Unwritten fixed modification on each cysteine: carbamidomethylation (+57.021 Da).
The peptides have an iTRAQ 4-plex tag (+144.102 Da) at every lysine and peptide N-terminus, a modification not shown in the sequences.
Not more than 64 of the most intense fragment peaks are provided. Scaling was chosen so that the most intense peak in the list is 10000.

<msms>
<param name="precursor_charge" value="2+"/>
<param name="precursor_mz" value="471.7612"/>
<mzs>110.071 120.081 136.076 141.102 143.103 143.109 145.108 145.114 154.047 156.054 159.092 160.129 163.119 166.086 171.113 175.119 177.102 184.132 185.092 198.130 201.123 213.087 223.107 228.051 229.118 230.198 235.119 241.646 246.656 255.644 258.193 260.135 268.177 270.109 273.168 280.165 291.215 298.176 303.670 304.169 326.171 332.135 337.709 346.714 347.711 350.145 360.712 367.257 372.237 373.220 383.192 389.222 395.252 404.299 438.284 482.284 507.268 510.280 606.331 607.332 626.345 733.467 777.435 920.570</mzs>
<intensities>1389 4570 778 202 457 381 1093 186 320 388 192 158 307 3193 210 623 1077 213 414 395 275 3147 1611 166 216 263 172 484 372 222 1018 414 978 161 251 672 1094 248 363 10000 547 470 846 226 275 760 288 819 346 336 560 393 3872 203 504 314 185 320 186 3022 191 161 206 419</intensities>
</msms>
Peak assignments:
mz,ion
166.086,y1
223.107,y2
258.193,b1
395.252,b2
607.332,b4
304.169,b4^2
360.712,b5^2
777.435,b6
389.222,b6^2
230.198,a1
367.257,a2
171.113,int. LG
185.092,int. PD-CO
201.123,int. DL-CO
213.087,int. PD
229.118,int. DL
235.119,int. HP
326.171,int. PDL
350.145,int. HPD
383.192,int. PDLG
110.071,immonium H
120.081,immonium F
145.108,whole tag
Best hit: LHPDLGF
Confidence in the match: probable
Modifications: only the fixed ones | Explained intensity: 70% | Backbone bonds with an ion: 5 of 6 | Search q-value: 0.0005 | Residues whose order the peaks leave open: P3-D4

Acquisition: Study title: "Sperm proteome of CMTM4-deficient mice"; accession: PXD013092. The sample analysed here came from Mus musculus. Sample conditions: material: sperm; itraq mix: Cmtm4 knockout and wild type. Proteolytic enzyme: trypsin. MS/MS acquired on Q Exactive.